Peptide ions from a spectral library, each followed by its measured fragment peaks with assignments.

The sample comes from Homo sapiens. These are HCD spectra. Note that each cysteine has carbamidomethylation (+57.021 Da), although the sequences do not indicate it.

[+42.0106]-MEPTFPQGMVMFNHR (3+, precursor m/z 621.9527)
mz:102.055 ab:394 <immonium E>, mz:104.053 ab:439 <immonium M>, mz:110.072 ab:324 <immonium H>, mz:120.081 ab:369 <immonium F>, mz:146.063 ab:538 <a1>
mz:171.113 ab:253 <internal PT-CO>, mz:174.058 ab:630 <b1>, mz:175.119 ab:266 <y1>, mz:181.097 ab:361 <internal PT-H2O>, mz:199.108 ab:282 <internal PT>
mz:209.092 ab:78, mz:221.128 ab:67, mz:226.118 ab:263 <internal PQ>, mz:283.139 ab:90 <internal PQG>, mz:303.100 ab:133 <b2>
mz:310.140 ab:73, mz:312.178 ab:69 <y2>, mz:328.166 ab:235, mz:376.149 ab:65, mz:426.219 ab:120 <y3>
mz:460.712 ab:72, mz:512.764 ab:62, mz:552.253 ab:93, mz:573.288 ab:355 <y4>, mz:608.789 ab:999 <y10^2>
mz:628.307 ab:102 <internal PTFPQG>, mz:682.322 ab:510 <y11^2>, mz:704.329 ab:356 <y5>, mz:737.118 ab:63, mz:764.244 ab:65
mz:764.312 ab:284, mz:764.349 ab:152, mz:781.372 ab:235 <y13^2>, mz:781.874 ab:252 <y13^2 M+1>, mz:803.396 ab:365 <y6>
mz:991.459 ab:537 <y8>, mz:1216.573 ab:724 <y10>, mz:1347.354 ab:71, mz:1637.644 ab:69, mz:1921.848 ab:75
Confidence: 99%

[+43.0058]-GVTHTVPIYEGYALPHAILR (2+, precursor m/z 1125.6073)
mz:110.072 ab:140 <immonium H>, mz:136.076 ab:31 <immonium Y>, mz:175.119 ab:72 <y1>, mz:221.103 ab:32 <internal TH-H2O>, mz:239.114 ab:59 <internal TH>
mz:410.215 ab:34 <a4>, mz:420.198 ab:61 <b4-H2O>, mz:421.221 ab:25, mz:438.210 ab:158 <b4>, mz:478.241 ab:35
mz:495.230 ab:81, mz:496.249 ab:45, mz:504.220 ab:36, mz:511.263 ab:43 <a5>, mz:521.247 ab:302 <b5-H2O>
mz:539.257 ab:351 <b5>, mz:577.310 ab:100, mz:592.319 ab:38, mz:594.299 ab:93, mz:595.319 ab:82
mz:610.332 ab:42 <a6>, mz:620.315 ab:489 <b6-H2O>, mz:638.326 ab:213 <b6>, mz:706.434 ab:186 <y6>, mz:771.415 ab:92
mz:819.517 ab:38 <y7>, mz:890.557 ab:34 <y8>, mz:975.531 ab:37 <y17^2>, mz:1072.507 ab:30, mz:1095.095 ab:42
mz:1104.102 ab:72, mz:1108.583 ab:41, mz:1110.644 ab:83 <y10>, mz:1116.594 ab:47 <prec-H2O^2>, mz:1117.099 ab:111 <prec-NH3^2>
mz:1239.680 ab:73 <y11>, mz:1402.750 ab:95 <y12>, mz:1612.885 ab:999 <y14>, mz:1711.954 ab:122 <y15>, mz:1813.007 ab:59 <y16>
Confidence: 99%